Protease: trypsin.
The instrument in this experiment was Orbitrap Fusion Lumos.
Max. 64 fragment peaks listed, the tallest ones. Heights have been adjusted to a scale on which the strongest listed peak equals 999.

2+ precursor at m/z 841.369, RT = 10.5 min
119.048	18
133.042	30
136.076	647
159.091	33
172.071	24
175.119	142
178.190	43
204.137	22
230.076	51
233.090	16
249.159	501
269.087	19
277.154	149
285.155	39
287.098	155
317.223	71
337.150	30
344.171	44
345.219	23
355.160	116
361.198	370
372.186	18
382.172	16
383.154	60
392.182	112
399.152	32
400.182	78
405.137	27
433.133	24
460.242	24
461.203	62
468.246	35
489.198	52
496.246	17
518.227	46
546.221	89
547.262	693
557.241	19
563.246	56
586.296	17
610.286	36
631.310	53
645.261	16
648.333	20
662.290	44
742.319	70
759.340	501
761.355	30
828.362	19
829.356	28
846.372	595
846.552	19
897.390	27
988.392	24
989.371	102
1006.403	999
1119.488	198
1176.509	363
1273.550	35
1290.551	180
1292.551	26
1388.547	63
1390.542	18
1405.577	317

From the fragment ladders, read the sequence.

In neutral form, the 2+ precursor at m/z 841.369 has a mass of 1680.723 Da.

Series: y; read from: C-terminus; start: water plus a proton (19.018):
y1 175.119: +156.101 = R
y2 361.198: +186.079 = W
y ion 547.262: +186.064 = a gap that could be W, or A + D, or E + G
y ion 662.290: +115.028 = D
y ion 759.340: +97.050 = P
y ion 846.372: +87.032 = S
y ion 1006.403: +160.031 = C(+57.02)
y ion 1119.488: +113.085 = L/I
y ion 1176.509: +57.021 = G
y ion 1290.551: +114.042 = N
y ion 1405.577: +115.026 = D
MH+ exceeds the last y ion by 276.15, corresponding to a gap that could be L/I + Y

Reading the b ions from the N-terminus, with a proton (1.007) as the start:
b2 277.154: +276.147 = a gap that could be L/I + Y
b3 392.182: +115.028 = D
b5 563.246: +171.064 = a gap that could be G + N

What the steps support is <276.147>DNGLC[Carbamidomethyl]SPD<186.064>WR; they leave the rest open. I and L are not distinguished.

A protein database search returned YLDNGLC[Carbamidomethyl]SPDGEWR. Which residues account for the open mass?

- YL: calculated 276.147, observed 276.147
- GE: calculated 186.064, observed 186.064
Whole peptide: calculated 1680.720 Da, measured 1680.723.

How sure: high, 99%
Labelled peaks: y1+ 175.119, y2+ 361.198, y4+ 547.262, y5+ 662.290, y6+ 759.340, y7+ 846.372, y8+ 1006.403, y9+ 1119.488, y10+ 1176.509, y11+ 1290.551, y12+ 1405.577, b2+ 277.154, b3+ 392.182, b5+ 563.246, y2-NH3+ 344.171, y5-NH3+ 645.261, y6-NH3+ 742.319, y7-H2O+ 828.362, y8-H2O+ 988.392, y8-NH3+ 989.371, y12-NH3+ 1388.547, b4-NH3+ 489.198, b5-NH3+ 546.221, a2+ 249.159, internal-NG 172.071, internal-DN 230.076, internal-NGL 285.155, internal-DNG 287.098, internal-PDGE 399.152, internal-LDNG 400.182, imm(C(cam)) 133.042, imm(Y) 136.076, imm(W) 159.091